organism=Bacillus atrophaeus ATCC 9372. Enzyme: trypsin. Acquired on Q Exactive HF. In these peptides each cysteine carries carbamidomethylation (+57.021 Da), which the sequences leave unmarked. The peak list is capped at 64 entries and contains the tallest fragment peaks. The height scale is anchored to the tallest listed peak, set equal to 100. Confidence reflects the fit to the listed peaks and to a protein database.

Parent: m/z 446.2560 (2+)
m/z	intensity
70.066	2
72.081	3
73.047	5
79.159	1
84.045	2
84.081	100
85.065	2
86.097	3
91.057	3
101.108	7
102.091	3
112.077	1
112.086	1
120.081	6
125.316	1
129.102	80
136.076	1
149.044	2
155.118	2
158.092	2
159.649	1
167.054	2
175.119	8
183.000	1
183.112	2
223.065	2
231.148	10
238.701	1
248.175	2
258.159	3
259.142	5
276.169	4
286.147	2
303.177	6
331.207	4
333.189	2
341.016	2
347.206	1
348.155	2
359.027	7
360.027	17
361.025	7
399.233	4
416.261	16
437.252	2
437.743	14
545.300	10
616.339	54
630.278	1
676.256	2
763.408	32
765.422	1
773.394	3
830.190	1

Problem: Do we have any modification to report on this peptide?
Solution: No, none.

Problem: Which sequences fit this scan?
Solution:
- KFAELGAR (confidence 99%)

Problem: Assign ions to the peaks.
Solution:
immonium E-H2O	84.045
immonium K-NH3	84.081
immonium L/I	86.097
a1	101.108
immonium R-NH3	112.086
immonium F	120.081
y1-NH3	158.092
y1	175.119
a2	248.175
b2-H2O	258.159
b2-NH3	259.142
b2	276.169
y3-NH3	286.147
y3	303.177
b3	347.206
int(FAE)	348.155
y4-NH3	399.233
y4	416.261
p-H2O 2+	437.252
p-NH3 2+	437.743
y5	545.300
y6	616.339
y7	763.408

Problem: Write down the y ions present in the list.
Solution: y1, y3, y4, y5, y6 and y7.

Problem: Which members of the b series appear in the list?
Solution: b2 and b3.

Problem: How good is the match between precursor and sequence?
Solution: With a calculated m/z of 446.2560, the error comes to +0.1 ppm.